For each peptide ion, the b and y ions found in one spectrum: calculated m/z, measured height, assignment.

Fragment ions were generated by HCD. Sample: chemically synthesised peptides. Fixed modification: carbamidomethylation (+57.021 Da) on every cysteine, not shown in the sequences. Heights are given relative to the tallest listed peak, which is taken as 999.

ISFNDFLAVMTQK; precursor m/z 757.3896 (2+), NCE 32
147.113 90 y1+
201.123 290 b2+
275.171 180 y2+
348.192 20 b3+
376.219 480 y3+
462.235 50 b4+
507.260 779 y4+
577.262 80 b5+
606.328 500 y5+
657.332 10 y11++
677.365 999 y6+
724.330 60 b6+
790.449 709 y7+
837.414 10 b7+
908.451 20 b8+
937.518 460 y8+
1052.544 400 y9+
1166.587 450 y10+
1313.656 220 y11+
1400.688 250 y12+

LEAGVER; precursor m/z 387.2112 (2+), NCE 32
175.119 210 y1+
243.134 210 b2+
304.162 60 y2+
403.230 30 y3+
460.251 200 y4+
531.289 999 y5+
660.331 380 y6+

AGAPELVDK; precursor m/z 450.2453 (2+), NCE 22
129.066 160 b2+
147.113 20 y1+
200.103 280 b3+
262.140 40 y2+
297.156 10 b4+
350.697 999 y6++
361.208 20 y3+
386.216 290 y7++
414.727 10 y8++
474.292 30 y4+
603.335 40 y5+
638.351 10 b7+
700.388 799 y6+
771.425 70 y7+
828.446 130 y8+